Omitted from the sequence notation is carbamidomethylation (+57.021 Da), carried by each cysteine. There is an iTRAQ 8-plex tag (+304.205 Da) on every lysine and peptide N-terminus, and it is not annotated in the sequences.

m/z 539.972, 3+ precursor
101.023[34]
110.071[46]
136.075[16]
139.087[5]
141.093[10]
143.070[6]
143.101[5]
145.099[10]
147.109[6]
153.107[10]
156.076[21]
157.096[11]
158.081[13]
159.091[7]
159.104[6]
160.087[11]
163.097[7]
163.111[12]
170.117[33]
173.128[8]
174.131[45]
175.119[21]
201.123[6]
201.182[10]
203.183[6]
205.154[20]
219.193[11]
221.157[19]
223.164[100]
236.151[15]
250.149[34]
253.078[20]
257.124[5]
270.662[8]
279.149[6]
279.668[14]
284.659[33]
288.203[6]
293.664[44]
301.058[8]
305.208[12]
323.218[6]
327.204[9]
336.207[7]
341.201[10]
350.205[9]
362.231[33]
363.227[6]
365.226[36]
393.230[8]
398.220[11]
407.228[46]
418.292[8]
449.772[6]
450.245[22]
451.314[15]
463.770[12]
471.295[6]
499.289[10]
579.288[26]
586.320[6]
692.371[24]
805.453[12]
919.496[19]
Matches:
1) GHSLNLLEFGAR 0.99
PTMs: only the fixed ones | Monoisotopic mass: 1616.8941 Da | Cleavages seen: 9 of 11 | From protein: Vitellogenin domain-containing protein (C7M84_007465, A0A423TC99) | Residues: 508-519 | Taxon: Penaeus vannamei | Neutral mass: 1616.894 Da | Peptide ends: one end was not made by the enzyme
Matched peaks: {"110.071": "imm(H)", "175.119": "y1", "250.149": "b2²⁺", "284.659": "b3-H2O²⁺", "293.664": "b3²⁺", "341.201": "b4-H2O²⁺", "350.205": "b4²⁺", "362.231": "b1", "398.220": "b5-H2O²⁺", "407.228": "b5²⁺", "450.245": "y4", "463.770": "b6²⁺", "471.295": "a2", "499.289": "b2", "579.288": "y5", "586.320": "b3", "692.371": "y6", "805.453": "y7", "919.496": "y8"}

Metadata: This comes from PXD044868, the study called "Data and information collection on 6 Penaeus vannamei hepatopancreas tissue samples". Material from Penaeus vannamei was analysed. Sample conditions: material: hepatopancreas; treatment: white spot syndrome virus infection; time: 12 h post infection. The proteins were cleaved with trypsin. Instrument of acquisition: Q Exactive HF.